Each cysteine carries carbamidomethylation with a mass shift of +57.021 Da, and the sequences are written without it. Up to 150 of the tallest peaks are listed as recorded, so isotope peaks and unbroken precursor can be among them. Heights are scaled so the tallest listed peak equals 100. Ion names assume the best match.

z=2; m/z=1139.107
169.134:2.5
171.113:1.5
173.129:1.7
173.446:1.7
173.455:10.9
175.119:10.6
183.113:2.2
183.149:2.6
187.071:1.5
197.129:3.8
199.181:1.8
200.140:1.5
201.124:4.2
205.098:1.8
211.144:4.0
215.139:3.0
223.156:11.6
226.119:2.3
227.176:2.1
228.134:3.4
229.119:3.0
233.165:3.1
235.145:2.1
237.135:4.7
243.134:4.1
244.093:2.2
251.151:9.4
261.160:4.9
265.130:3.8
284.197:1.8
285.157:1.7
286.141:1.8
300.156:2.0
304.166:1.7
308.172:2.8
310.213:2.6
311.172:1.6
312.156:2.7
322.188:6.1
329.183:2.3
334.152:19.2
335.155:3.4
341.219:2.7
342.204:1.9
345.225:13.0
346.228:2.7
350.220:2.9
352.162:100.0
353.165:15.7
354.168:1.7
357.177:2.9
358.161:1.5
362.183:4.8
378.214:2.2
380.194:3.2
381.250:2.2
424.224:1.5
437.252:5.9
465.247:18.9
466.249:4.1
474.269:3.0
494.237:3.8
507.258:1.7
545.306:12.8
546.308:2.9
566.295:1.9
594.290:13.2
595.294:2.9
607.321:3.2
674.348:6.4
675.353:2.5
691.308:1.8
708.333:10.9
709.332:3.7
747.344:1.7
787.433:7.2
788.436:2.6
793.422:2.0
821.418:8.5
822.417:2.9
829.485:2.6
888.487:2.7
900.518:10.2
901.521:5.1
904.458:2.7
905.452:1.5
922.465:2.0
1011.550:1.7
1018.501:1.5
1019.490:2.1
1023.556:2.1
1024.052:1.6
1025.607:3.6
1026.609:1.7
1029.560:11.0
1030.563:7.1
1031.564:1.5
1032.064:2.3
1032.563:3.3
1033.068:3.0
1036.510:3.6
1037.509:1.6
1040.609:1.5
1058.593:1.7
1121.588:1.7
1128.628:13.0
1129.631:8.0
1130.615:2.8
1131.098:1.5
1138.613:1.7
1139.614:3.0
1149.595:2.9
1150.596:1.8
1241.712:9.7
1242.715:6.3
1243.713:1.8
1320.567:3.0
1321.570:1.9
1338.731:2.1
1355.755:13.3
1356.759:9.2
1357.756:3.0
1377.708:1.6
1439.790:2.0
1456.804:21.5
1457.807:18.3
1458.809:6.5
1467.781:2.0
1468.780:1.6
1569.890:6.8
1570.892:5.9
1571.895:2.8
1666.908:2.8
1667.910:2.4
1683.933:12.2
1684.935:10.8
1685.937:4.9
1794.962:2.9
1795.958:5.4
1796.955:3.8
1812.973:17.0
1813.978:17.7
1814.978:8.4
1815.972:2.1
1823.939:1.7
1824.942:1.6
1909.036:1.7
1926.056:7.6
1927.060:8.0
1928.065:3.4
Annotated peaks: 175.119 (y1 +R), 345.225 (y3 +GL), 474.269 (y4 +E), 545.306 (y5 +A), 674.348 (y6 +E), 787.433 (y7 +L), 900.518 (y8 +L), 1029.560 (y9 +E), 1128.628 (y10 +V), 1241.712 (y11 +L), 1355.755 (y12 +N), 1456.804 (y13 +T), 1569.890 (y14 +L), 1683.933 (y15 +N), 1812.973 (y16 +E), 1926.056 (y17 +I), 1032.064 (y18++ +H), 352.162 (b3 +DVH), 465.247 (b4 +I), 594.290 (b5 +E), 708.333 (b6 +N), 821.418 (b7 +L), 922.465 (b8 +T), 1036.510 (b9 +N), 1149.595 (b10 +L), 1377.708 (b12 +VE), 1011.550 (y9-H2O), 1338.731 (y12-NH3), 1439.790 (y13-NH3), 1666.908 (y15-NH3), 1794.962 (y16-H2O), 1795.958 (y16-NH3), 1909.036 (y17-NH3), 1023.556 (y18-NH3++), 334.152 (b3-H2O), 691.308 (b6-NH3), 904.458 (b8-H2O), 1018.501 (b9-H2O), 1019.490 (b9-NH3), 566.295 (b10-H2O++), 437.252 (a4), 793.422 (a7), 171.113 (internal GL), 187.071 (internal EG), 197.129 (internal LT-H2O), 199.181 (internal LL-CO), 200.140 (internal NL-CO), 201.124 (internal VE-CO), 215.139 (internal LT), 223.156 (internal HI-CO), 227.176 (internal LL), 228.134 (internal NL), 229.119 (internal VE), 237.135 (internal VH), 243.134 (internal IE), 244.093 (internal EN), 251.151 (internal HI), 300.156 (internal EGL), 311.172 (internal NLT-H2O), 329.183 (internal NLT), 342.204 (internal LVE), 350.220 (internal VHI), 357.177 (internal IEN), 362.183 (internal HIE-H2O), 380.194 (internal HIE), 494.237 (internal HIEN), 335.155 (b3-H2O iso1), 346.228 (y3 iso1), 353.165 (b3 iso1), 354.168 (b3 iso2), 466.249 (b4 iso1), 546.308 (y5 iso1), 595.294 (b5 iso1), 675.353 (y6 iso1), 709.332 (b6 iso1), 788.436 (y7 iso1), 822.417 (b7 iso1), 901.521 (y8 iso1), 1024.052 (y18-NH3++ iso1), 1030.563 (y9 iso1), 1031.564 (y9 iso2), 1032.563 (y18++ iso1), 1033.068 (y18++ iso2), 1037.509 (b9 iso1), 1129.631 (y10 iso1), 1150.596 (b10 iso1), 1242.715 (y11 iso1), 1243.713 (y11 iso2), 1356.759 (y12 iso1), 1357.756 (y12 iso2), 1457.807 (y13 iso1), 1458.809 (y13 iso2), 1570.892 (y14 iso1), 1571.895 (y14 iso2), 1667.910 (y15-NH3 iso1), 1684.935 (y15 iso1), 1685.937 (y15 iso2), 1796.955 (y16-NH3 iso1), 1813.978 (y16 iso1), 1814.978 (y16 iso2), 1815.972 (y16 iso3), 1927.060 (y17 iso1), 1928.065 (y17 iso2)
Possible peptides:
- DVHIENLTNLVELLEAEGLR (0.99)
Calculated mass: 2276.2012 Da; Cleavages seen: 17 of 19; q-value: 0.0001; From protein: Lysine 5,6-aminomutase beta subunit (FN1862, Q8RHX8); Taxon: Fusobacterium nucleatum; Order not fixed by the main ion series: D1-V2, G18-L19

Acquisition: The sample was sourced from Fusobacterium nucleatum subsp. nucleatum ATCC 23726. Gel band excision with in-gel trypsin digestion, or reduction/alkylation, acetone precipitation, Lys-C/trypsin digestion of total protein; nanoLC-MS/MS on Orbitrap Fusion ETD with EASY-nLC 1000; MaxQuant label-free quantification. Conditions of this sample: strain: ATCC 23726; material: cells; genome: NZ_CP028109.1. The protease used was trypsin. The mass spectrometer used was Orbitrap Fusion, with HCD as the fragmentation method.